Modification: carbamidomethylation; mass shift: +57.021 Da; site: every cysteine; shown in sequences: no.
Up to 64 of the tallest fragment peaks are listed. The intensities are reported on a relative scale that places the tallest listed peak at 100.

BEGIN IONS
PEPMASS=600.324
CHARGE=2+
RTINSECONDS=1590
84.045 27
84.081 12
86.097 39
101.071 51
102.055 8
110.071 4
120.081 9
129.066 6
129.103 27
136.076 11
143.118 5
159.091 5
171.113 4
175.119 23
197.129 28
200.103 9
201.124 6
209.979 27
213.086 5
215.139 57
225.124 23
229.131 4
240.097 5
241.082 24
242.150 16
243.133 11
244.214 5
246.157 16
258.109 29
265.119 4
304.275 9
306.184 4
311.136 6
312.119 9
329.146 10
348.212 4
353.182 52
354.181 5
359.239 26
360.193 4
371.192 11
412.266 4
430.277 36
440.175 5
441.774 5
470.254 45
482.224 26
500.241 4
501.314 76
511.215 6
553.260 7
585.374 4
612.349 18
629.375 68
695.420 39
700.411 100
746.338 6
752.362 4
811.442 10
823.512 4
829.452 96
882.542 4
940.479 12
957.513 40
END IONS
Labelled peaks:
175.119,y1
246.157,y2
359.239,y3
430.277,y4
501.314,y5
629.375,y6
700.411,y7
829.452,y8
957.513,y9
243.133,b2
371.192,b3
500.241,b4
229.131,y2-NH3
412.266,y4-H2O
612.349,y6-NH3
811.442,y8-H2O
940.479,y9-NH3
470.254,y9-H2O++
225.124,b2-H2O
353.182,b3-H2O
482.224,b4-H2O
553.260,b5-H2O
752.362,b7-H2O
102.055,a1
215.139,a2
200.103,int. AQ
240.097,int. QE-H2O
242.150,int. LQ
258.109,int. QE
311.136,int. QEA-H2O
329.146,int. QEA
84.045,imm E-H2O
86.097,imm L/I
101.071,imm Q
Putative peptide: ELQEAQAALAR [0.99]
Monoisotopic mass: 1198.6306 Da
Backbone bonds with an ion: 9 of 10
Protein match: SAC3/GANP family protein (TGGT1_250830, S7V0I3)
Residues: 13-23
Species: Toxoplasma gondii
Neutral mass: 1198.633 Da
Residues whose order the peaks leave open: E1-L2

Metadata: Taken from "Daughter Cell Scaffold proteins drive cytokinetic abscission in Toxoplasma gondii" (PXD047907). Organism(s): Toxoplasma gondii GT1. Sample conditions: material: tachyzoites. Proteolytic enzyme: trypsin. Instrument for these spectra: Q Exactive.